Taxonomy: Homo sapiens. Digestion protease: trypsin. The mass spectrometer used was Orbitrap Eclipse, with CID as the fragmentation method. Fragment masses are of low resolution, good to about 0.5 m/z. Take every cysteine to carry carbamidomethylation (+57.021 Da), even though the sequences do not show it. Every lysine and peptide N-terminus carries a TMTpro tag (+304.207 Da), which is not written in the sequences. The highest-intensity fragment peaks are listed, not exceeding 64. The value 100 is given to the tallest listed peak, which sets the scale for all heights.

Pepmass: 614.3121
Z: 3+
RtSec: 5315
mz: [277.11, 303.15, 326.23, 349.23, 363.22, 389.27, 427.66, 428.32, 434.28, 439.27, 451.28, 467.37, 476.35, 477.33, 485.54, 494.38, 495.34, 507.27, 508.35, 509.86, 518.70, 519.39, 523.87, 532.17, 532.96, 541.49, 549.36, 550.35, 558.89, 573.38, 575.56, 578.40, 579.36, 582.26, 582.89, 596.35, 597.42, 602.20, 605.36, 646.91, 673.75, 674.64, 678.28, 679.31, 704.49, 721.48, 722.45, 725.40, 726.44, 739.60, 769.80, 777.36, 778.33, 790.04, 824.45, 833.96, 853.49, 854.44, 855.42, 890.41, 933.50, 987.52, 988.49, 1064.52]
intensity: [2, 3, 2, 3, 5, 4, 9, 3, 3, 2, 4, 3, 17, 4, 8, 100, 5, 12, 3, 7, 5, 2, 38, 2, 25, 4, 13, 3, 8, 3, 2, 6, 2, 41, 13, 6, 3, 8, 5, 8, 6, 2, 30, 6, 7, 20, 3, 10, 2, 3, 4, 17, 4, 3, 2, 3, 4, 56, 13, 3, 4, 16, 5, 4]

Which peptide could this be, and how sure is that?
1. SWFEPLVEDMQR (confidence 99%)

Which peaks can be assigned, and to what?
303.15 (y2) | 434.28 (y3) | 549.36 (y4) | 678.28 (y5) | 777.36 (y6) | 389.27 (y6++) | 890.41 (y7) | 987.52 (y8) | 494.38 (y8++) | 558.89 (y9++) | 578.40 (b2) | 854.44 (b4) | 427.66 (b4++) | 476.35 (b5++) | 1064.52 (b6) | 532.96 (b6++) | 582.26 (b7++) | 646.91 (b8++) | 704.49 (b9++) | 833.96 (b11++) | 532.17 (y4-NH3) | 933.50 (b5-H2O) | 523.87 (b6-H2O++) | 725.40 (b3 or y11++) | 579.36 (b2 isotope) | 679.31 (y5 isotope) | 778.33 (y6 isotope) | 855.42 (b4 isotope) | 988.49 (y8 isotope)

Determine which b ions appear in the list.
b2, b4, b5, b6, b7, b8, b9 and b11.

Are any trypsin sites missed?
No site was missed.

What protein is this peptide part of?
Apolipoprotein E (APOE, P02649), residues 281 to 292.

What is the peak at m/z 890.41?
The peak at m/z 890.41 is the ion y7, which here means the last 7 residues (LVEDMQR), charge 1+.